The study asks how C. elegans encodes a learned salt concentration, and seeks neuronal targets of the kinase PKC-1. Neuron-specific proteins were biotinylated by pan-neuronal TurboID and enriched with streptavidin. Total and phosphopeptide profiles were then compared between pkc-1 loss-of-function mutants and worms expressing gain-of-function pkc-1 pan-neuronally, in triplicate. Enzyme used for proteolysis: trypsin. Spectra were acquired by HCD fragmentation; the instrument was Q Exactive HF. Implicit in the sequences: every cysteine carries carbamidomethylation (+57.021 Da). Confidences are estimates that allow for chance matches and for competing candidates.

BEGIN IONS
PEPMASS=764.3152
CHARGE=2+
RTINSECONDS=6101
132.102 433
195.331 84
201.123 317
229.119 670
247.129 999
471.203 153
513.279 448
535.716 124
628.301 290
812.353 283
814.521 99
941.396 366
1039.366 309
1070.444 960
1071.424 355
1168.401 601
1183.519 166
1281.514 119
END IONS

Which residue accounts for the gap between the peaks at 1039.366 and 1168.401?
For a gap of 129.035, the match is glutamate (E), with residue mass 129.043.

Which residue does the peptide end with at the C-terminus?
Leucine or isoleucine (L/I).

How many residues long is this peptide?
Number of residues: 12.

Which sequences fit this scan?
RNELDS[Phospho]DEELDL
Confidence in the match: 0.99

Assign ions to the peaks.
y1+ = 132.102, y2+ = 247.129, b4+ = 513.279, b5+ = 628.301, b8+ = 1039.366, b9+ = 1168.401, b10+ = 1281.514, y2-H2O+ = 229.119, b7-H3PO4+ = 812.353, b8-H3PO4+ = 941.396, b8-H3PO4++ = 471.203, b9-H3PO4+ = 1070.444, b9-H3PO4++ = 535.716, b10-H3PO4+ = 1183.519

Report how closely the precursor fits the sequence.
Calculated m/z: 764.3142; error: +1.4 ppm.

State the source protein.
Uncharacterized protein D2005.3 (D2005.3, Q93408), residues 119 to 130.